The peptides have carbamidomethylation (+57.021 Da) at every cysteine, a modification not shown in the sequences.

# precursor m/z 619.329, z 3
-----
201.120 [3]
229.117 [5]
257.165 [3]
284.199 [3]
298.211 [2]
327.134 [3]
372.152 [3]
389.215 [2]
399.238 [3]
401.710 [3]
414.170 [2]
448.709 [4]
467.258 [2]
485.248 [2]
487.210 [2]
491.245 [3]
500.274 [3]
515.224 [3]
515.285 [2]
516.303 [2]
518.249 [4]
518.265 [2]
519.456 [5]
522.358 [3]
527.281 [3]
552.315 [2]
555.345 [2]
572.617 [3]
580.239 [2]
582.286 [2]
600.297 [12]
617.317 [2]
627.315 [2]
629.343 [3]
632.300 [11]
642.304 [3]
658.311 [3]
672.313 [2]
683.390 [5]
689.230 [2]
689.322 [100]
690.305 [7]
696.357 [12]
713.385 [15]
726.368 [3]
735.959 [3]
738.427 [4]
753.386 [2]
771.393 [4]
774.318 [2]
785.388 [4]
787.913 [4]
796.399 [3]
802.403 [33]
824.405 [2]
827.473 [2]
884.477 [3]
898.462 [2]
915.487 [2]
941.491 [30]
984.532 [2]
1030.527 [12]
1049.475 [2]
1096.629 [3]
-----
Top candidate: AVLNSDILDIIGNENQK (confident, 99%)
PTMs: none
Molecular formula: C79H134N22O29
Monoisotopic mass: 1854.9687 Da
Intensity explained: 67%
Bonds covered: 10 of 16
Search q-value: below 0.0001
Source protein: ADP-heptose:LPS heptosyltransferase (SAMN05444388_101900, A0A1M5HKM3)
Protein's organism: Flavobacterium johnsoniae
Order not shown by the fragments: A1-L3, N4-D6, N15-K17
Identified fragments: 389.215 (y3 +NQK) | 518.265 (y4 +E) | 632.300 (y5 +N) | 689.322 (y6 +G) | 802.403 (y7 +I) | 401.710 (y7^2+) | 915.487 (y8 +I) | 1030.527 (y9 +D) | 284.199 (b3 +AVL) | 600.297 (b6 +NSD) | 713.385 (b7 +I) | 941.491 (b9 +LD) | 785.388 (y7-NH3) | 898.462 (y8-NH3) | 884.477 (y16-NH3^2+) | 467.258 (b5-H2O) | 582.286 (b6-H2O) | 696.357 (b7-NH3) | 229.117 (internal-DI) | 372.152 (internal-ENQ)

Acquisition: The sample was obtained from Flavobacterium johnsoniae. The sample: medium: CYE medium. Protein digestion was performed with trypsin. Acquisition instrument: timsTOF Pro.